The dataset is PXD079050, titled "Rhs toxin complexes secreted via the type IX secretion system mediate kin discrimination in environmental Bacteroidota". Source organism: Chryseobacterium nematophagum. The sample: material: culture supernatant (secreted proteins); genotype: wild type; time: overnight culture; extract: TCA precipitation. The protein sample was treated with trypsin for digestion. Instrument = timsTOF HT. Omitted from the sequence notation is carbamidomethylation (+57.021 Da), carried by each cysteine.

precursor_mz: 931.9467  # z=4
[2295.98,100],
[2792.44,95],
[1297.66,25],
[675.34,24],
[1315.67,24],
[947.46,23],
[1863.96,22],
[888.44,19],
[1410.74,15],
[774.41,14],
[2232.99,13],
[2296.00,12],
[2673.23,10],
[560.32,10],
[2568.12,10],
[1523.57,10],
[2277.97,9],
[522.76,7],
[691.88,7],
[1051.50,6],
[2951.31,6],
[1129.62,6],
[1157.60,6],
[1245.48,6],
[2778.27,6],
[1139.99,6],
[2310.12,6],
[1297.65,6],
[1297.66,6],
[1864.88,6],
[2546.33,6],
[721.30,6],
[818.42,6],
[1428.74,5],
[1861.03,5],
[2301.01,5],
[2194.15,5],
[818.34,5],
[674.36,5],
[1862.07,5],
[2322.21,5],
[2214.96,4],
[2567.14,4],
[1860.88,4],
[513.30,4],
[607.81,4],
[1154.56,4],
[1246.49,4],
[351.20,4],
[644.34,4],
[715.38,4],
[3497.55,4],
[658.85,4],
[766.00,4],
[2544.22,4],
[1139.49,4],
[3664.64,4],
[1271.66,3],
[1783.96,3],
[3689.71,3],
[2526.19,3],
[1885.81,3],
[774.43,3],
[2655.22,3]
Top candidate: LLYGHYAEPLGTLPQADHFGESM(ox)EYDVN(deam)GNITR [more likely than not, 75%]; else LLYGHYAEPLGTLPQADHFGESM(ox)EYDVNGNITR as its M+1 isotope [less likely, 10%]
Source protein: RHS repeat-associated core domain-containing protein (D1632_15395, A0A3M7L9P9)
Location: 612-644
Taxon: Chryseobacterium nematophagum
Neutral mass: 3723.758 Da
Annotated peaks under the best match:
b9++ 522.76
y5+ 560.32
b11++ 607.81
y6+ 675.34
y7+ 774.41
b7+ 818.42
b8+ 947.46
y20-H2O++ 1139.99
b10+ 1157.60
b12-H2O+ 1297.66
b12+ 1315.67
b13-H2O+ 1410.74
b13+ 1428.74
y16+ 1885.81
y20-CH4SO+ 2232.99
b21+ 2310.12
b23-H2O+ 2526.19
b23+ 2544.22
y23+ 2568.12
b24-H2O+ 2655.22
b24+ 2673.23
y25+ 2778.27
b26+ 2951.31